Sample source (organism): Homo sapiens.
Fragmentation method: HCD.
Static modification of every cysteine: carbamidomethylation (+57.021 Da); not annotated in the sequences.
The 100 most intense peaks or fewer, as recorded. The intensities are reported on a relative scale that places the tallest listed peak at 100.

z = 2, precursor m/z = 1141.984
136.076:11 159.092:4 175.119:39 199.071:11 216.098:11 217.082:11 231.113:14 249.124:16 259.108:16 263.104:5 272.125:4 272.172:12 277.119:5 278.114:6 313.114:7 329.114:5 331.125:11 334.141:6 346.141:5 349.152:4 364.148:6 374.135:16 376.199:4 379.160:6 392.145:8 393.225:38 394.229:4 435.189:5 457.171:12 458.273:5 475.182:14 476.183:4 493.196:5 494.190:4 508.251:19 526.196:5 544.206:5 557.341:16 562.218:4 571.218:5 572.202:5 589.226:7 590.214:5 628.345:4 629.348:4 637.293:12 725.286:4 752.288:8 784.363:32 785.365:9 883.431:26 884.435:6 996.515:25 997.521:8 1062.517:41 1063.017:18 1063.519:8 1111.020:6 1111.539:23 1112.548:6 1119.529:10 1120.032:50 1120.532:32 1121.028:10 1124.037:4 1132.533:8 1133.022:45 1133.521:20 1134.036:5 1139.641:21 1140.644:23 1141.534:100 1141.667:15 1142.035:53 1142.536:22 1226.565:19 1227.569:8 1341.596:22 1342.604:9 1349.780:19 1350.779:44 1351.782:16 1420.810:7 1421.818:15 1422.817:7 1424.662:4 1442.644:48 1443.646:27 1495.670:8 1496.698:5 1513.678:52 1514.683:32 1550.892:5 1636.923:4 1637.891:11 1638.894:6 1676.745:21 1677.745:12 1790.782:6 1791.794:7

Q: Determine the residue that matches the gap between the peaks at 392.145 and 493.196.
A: It works out to 101.051, which fits threonine (T) (residue mass 101.048).

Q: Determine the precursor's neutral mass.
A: From (m/z − 1.00728) × 2 we get 2281.953 Da.

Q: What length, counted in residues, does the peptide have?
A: Peptide length = 19 residues.

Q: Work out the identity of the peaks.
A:
y1 +R: 175.119
y3 +FA: 393.225
y4 +D: 508.251
y5 +E: 637.293
y6 +F: 784.363
y7 +V: 883.431
y8 +I: 996.515
y9 +D: 1111.539
y10 +D: 1226.565
y11 +D: 1341.596
y12 +T: 1442.644
y13 +A: 1513.678
y14 +Y: 1676.745
y15 +N: 1790.782
b2 +EF: 277.119
b3 +D: 392.145
b4 +T: 493.196
y3-17: 376.199
y13-18: 1495.670
b2-18: 259.108
b3-18: 374.135
b4-18: 475.182
b5-18: 589.226
b5-17: 590.214
b6-18: 752.288
a2: 249.124
a3: 364.148
internal DT-18: 199.071
internal TN: 216.098
internal DT: 217.082
internal FD: 263.104
internal NY: 278.114
internal DTN-18: 313.114
internal DTN: 331.125
internal DFA: 334.141
internal NYA: 349.152
internal TNY: 379.160
internal DTNY: 494.190
Imm-Y: 136.076
y3 13C: 394.229
b4-18 13C: 476.183
y6 13C: 785.365
y7 13C: 884.435
y8 13C: 997.521
y9 13C: 1112.548
y10 13C: 1227.569
y11 13C: 1342.604
y12 13C: 1443.646
y13 13C: 1514.683
y14 13C: 1677.745
y15 13C: 1791.794

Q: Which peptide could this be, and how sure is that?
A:
1. EFDTNYATDDDIVFEDFAR, fairly confident, 90%

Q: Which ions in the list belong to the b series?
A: b2, b3 and b4.